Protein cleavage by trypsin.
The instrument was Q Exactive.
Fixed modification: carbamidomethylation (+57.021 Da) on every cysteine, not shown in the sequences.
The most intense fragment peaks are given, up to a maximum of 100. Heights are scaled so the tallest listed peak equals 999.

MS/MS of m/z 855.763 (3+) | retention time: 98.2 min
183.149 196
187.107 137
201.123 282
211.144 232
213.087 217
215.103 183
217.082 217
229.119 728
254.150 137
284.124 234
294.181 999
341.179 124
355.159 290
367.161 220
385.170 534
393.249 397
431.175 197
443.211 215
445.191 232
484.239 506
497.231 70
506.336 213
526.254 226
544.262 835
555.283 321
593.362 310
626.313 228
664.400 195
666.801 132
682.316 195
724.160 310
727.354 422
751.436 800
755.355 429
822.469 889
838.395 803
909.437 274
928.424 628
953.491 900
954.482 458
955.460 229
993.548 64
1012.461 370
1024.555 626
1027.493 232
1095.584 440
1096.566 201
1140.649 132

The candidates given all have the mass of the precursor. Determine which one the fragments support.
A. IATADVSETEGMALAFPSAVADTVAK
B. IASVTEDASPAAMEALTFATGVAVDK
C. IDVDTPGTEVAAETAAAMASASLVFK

Option C.

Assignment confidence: 99%
Explained peaks: 294.181 (y2); 393.249 (y3); 506.336 (y4); 593.362 (y5); 664.400 (y6); 751.436 (y7); 822.469 (y8); 1024.555 (y10); 1095.584 (y11); 229.119 (b2); 443.211 (b4); 544.262 (b5); 928.424 (b9); 1027.493 (b10); 954.482 (y20-NH3++); 526.254 (b5-H2O); 201.123 (a2); 187.107 (internal DV-CO); 215.103 (internal DV); 217.082 (internal DT); 385.170 (internal PGTE); 431.175 (internal DVDT); 484.239 (internal PGTEV)